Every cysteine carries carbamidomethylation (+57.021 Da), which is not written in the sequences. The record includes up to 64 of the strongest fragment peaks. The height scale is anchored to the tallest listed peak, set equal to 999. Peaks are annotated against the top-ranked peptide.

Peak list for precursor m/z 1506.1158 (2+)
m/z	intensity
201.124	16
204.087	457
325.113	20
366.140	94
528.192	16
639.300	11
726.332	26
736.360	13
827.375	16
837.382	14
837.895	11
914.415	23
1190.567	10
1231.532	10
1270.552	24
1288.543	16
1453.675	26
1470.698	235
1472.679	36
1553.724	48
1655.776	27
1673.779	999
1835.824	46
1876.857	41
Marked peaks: y5+ at 639.300 | y6+ at 726.332 | y7+ at 827.375 | y8+ at 914.415 | b2+ at 201.124 | HexNAc at 204.087 | HexHexNAc at 366.140 | Hex2HexNAc at 528.192 | Y0+ at 1470.698 | Y1+ at 1673.779 | Y2+ at 1876.857
Match: TVLEN[+1540.5285]STSYEEAK, probability 0.90
Mods: an N-glycan of composition HexNAc2Hex7 on N5
Theoretical neutral mass: 3010.2171 Da
Precursor mass error: -0.0 ppm
Bonds covered: 5 of 12
Protein match: Acid ceramidase (ASAH1, Q13510)
Organism: Homo sapiens
Neutral mass: 3010.217 Da
Stretches of unproven order: T1-V2, L3-N5, Y9-K13

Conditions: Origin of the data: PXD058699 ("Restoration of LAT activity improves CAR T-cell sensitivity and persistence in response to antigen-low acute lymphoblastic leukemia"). The sample was taken from Homo sapiens. Cleaved with trypsin. Mass spectrometer: Q Exactive HF-X. Note that fragments of known charge are reported as if singly charged.